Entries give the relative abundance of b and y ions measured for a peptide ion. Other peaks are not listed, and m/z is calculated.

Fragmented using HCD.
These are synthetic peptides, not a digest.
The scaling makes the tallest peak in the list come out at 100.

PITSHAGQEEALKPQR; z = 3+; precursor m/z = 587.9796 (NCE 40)
175.119 82 y1
211.144 25 b2
312.192 9 b3
400.230 100 y3
525.746 10 b10++
528.325 37 y4
607.320 9 b6
641.409 13 y5
682.357 29 y12++
712.446 26 y6
725.873 12 y13++
776.397 18 y14++
792.400 9 b8
841.489 19 y7
970.532 14 y8
1155.612 30 y10
1226.649 22 y11

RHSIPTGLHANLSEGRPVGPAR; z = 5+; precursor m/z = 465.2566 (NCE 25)
147.587 1 b2++
175.119 1 y1
191.103 6 b3++
200.619 1 y4++
247.645 7 b4++
294.167 4 b2
298.679 1 y6++
333.854 1 b9+++
381.199 20 b3
405.241 5 y8++
462.253 5 b13+++
469.762 3 y9++
487.595 4 y14+++
494.283 23 b4
500.278 1 b9++
513.278 7 y10++
525.290 1 y15+++
544.297 11 y16+++
569.820 3 y11++
576.308 1 b16+++
577.980 18 y17+++
592.818 2 b11++
596.352 2 y6
610.331 100 y18+++
626.841 8 y12++
649.360 1 b12++
662.360 9 y13++
730.889 7 y14++
787.432 1 y15++
815.942 4 y16++
866.466 1 y17++

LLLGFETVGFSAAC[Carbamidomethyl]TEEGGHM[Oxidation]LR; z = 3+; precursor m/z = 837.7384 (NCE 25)
175.119 14 y1
227.175 99 b2
340.259 16 b3
397.281 11 b4
544.349 8 b5
603.255 5 y10++
629.319 15 y5
638.774 10 y11++
673.392 9 b6
674.293 6 y12++
686.340 14 y6
774.440 7 b7
791.343 15 y14++
815.383 9 y7
819.854 100 y15++
869.388 43 y16++
919.912 56 y17++
944.425 8 y8
984.433 44 y18++
1045.473 9 y9
1057.967 22 y19++
1086.478 72 y20++
1143.020 40 y21++
1205.504 9 y10
1276.541 5 y11

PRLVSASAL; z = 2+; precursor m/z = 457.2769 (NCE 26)
132.102 72 y1
203.139 44 y2
233.660 1 b4++
254.161 3 b2
277.176 1 b5++
290.171 6 y3
312.695 5 b6++
356.211 21 b7++
361.208 1 y4
367.245 1 b3
391.730 10 b8++
466.314 14 b4
553.346 8 b5
624.383 33 b6
660.393 1 y7
711.415 70 b7
782.452 100 b8
816.494 1 y8

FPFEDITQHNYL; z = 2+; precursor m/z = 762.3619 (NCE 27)
132.102 4 y1
245.128 29 b2
295.165 6 y2
392.197 10 b3
409.208 4 y3
521.239 10 b4
546.267 18 y4
558.261 22 b9++
566.767 3 y9++
615.283 100 b10++
636.266 10 b5
640.301 6 y10++
674.326 7 y5
688.828 60 y11++
696.815 57 b11++
749.350 8 b6
775.373 20 y6
850.398 3 b7
888.457 9 y7
978.457 13 b8
1003.484 16 y8
1115.516 17 b9
1132.527 20 y9
1229.559 5 b10
1279.595 31 y10
1376.648 5 y11

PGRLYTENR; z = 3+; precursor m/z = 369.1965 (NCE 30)
155.081 2 b2
156.095 3 b3++
175.119 13 y1
212.637 2 b4++
260.130 1 y4++
289.162 26 y2
311.183 8 b3
344.692 2 b6++
418.204 18 y3
424.267 4 b4
466.235 1 b8++
476.254 3 y7++
504.765 100 y8++
519.252 27 y4
587.330 5 b5
682.315 9 y5
688.378 1 b6
795.400 8 y6
817.420 1 b7

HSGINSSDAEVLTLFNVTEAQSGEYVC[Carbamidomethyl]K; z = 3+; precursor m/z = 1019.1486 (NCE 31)
147.113 11 y1
307.143 59 y2
406.212 26 y3
435.191 9 b9++
499.712 28 b10++
549.247 38 b11++
569.275 27 y4
605.789 11 b12++
656.312 24 b13++
755.339 28 y6
798.338 13 b8
842.371 43 y7
869.375 19 b9
892.944 22 b17++
970.430 22 y8
998.417 100 b10
1041.467 41 y9
1097.486 69 b11
1170.510 25 y10
1210.570 28 b12
1271.557 63 y11
1311.618 20 b13
1424.702 15 b14
1484.669 15 y13
1631.737 20 y14